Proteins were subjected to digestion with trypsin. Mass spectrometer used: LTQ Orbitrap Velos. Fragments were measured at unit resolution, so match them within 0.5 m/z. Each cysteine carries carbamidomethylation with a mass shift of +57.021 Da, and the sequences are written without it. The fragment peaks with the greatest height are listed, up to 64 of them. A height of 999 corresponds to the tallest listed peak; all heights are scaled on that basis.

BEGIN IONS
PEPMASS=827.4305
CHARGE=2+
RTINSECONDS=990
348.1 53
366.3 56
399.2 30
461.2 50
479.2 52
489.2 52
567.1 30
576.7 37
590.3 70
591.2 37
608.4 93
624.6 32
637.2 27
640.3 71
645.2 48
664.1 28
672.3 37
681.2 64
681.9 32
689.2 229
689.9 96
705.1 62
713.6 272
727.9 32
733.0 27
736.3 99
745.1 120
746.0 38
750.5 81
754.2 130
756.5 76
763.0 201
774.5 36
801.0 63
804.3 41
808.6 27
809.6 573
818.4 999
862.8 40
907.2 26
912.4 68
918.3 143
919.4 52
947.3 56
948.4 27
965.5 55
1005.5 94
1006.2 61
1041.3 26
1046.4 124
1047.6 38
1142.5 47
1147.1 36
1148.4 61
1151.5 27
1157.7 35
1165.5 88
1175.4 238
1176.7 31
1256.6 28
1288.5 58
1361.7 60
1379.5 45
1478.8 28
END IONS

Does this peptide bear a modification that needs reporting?
No, none to report.

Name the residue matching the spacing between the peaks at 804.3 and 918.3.
That is a gap of 114.0, so it matches asparagine (N) (residue mass 114.0).

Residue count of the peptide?
Residues: 14.

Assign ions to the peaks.
ion	m/z
y4	489.2
y6	689.2
y7	804.3
y8	918.3
y9	1046.4
y10	1175.4
y12++	713.6
y13++	763.0
b4	479.2
b6	736.3
b10	1165.5
b12	1379.5
y6-NH3	672.3
b3-H2O	348.1
b4-H2O	461.2
b5-H2O	590.3
b8-H2O	947.3
b10-NH3	1148.4
parent-H2O++	818.4
y8 iso1	919.4

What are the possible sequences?
EVHIEKNDAETLQK - very high